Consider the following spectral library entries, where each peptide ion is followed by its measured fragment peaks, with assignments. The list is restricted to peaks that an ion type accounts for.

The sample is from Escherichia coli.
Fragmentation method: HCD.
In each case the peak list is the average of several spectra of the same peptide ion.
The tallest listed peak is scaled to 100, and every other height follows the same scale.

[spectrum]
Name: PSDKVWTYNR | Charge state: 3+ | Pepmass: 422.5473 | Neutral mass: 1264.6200
| Peak m/z | Relative intensity (%) | assignment |
| ----- | ----- | ----- |
| 136.0762 | 28 | immonium Y |
| 157.0971 | 46 | a2 |
| 159.0913 | 30 | immonium W |
| 175.1196 | 47 | y1 |
| 185.0919 | 33 | b2 |
| 289.1616 | 13 | y2 |
| 430.2287 | 28 | int. SDKV |
| 452.2257 | 34 | y3 |
| 553.2716 | 72 | y4 |
| 584.7894 | 21 | y9++ |
| 739.3519 | 100 | y5 |
| 838.4220 | 35 | y6 |
Conf.: 99%

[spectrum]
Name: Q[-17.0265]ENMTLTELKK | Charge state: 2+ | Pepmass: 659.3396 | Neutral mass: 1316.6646
| Peak m/z | Relative intensity (%) | assignment |
| ----- | ----- | ----- |
| 104.0528 | 13 | immonium M |
| 129.1022 | 83 | y1-H2O |
| 130.0863 | 21 | y1-NH3 |
| 147.1126 | 29 | y1 |
| 213.0869 | 10 | a2 |
| 231.0971 | 18 | int. TE |
| 241.0814 | 24 | b2 |
| 242.1858 | 14 | int. LK |
| 275.2076 | 22 | y2 |
| 337.1152 | 8 | b3-H2O |
| 355.1244 | 100 | b3 |
| 388.2927 | 13 | y3 |
| 569.2015 | 14 | b5-H2O |
| 587.2110 | 12 | b5 |
| 618.3834 | 19 | y5 |
| 731.4640 | 22 | y6 |
| 832.5123 | 29 | y7 |
Conf.: 99%